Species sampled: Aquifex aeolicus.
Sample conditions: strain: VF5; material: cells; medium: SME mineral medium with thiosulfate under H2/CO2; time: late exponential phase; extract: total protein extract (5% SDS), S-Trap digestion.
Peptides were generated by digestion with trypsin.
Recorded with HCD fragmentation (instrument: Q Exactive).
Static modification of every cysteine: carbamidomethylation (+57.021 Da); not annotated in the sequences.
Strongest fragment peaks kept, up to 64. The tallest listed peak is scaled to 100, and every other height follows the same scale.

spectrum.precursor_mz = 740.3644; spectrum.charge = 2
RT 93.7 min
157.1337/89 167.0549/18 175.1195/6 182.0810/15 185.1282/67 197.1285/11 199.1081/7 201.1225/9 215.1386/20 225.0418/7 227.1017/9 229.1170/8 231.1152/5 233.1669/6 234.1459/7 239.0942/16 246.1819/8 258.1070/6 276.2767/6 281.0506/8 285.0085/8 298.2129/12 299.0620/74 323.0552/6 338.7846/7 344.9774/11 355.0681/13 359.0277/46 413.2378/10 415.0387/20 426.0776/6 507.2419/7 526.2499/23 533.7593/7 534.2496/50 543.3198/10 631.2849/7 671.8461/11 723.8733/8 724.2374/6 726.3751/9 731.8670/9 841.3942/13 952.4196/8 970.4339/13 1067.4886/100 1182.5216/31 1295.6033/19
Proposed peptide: AILDPEN[+0.9840]TVYESK
Assignment confidence: 98%
Error: +0.1 ppm
Matched intensity: 55%
Protein match: Chaperone protein DnaK (dnaK, O67118)
Protein positions: 62-74
Stretches of unproven order: A1-I2, T8-V9, Y10-E11, S12-K13
Fragment annotation:
234.1459 → y2 +SK
526.2499 → y4 +YE
726.3751 → y6 +TV
841.3942 → y7 +N[+0.9840]
970.4339 → y8 +E
1067.4886 → y9 +P
534.2496 → y9^2+
1182.5216 → y10 +D
1295.6033 → y11 +L
185.1282 → b2 +AI
298.2129 → b3 +L
413.2378 → b4 +D
952.4196 → y8-H2O
157.1337 → a2
199.1081 → PE-CO internal
201.1225 → TV internal
227.1017 → PE internal
229.1170 → LD internal